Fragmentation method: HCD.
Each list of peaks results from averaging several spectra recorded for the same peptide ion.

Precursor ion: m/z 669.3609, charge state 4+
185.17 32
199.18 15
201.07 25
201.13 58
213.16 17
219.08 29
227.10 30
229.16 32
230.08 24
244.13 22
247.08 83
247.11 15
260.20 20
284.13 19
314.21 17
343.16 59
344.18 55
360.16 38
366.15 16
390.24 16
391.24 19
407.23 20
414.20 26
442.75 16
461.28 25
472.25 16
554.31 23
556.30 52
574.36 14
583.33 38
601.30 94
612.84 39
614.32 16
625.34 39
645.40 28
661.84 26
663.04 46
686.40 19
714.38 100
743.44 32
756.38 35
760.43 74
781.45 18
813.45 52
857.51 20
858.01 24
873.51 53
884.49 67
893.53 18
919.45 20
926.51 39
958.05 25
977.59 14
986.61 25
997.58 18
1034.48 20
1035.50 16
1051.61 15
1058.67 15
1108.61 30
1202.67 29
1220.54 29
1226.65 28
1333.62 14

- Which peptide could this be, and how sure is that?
  MDLVDSVEAGKLTISELIDALAKDK (99%)

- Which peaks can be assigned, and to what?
  a2	219.08
y2-18	244.13
b2	247.08
b3	360.16
y3	390.24
y4	461.28
y5	574.36
y6	645.40
y7	760.43
y16^2	858.01
y8	873.51
y17^2	893.53
y18^2	958.05
y9	986.61
y21^2	1108.61
y11	1202.67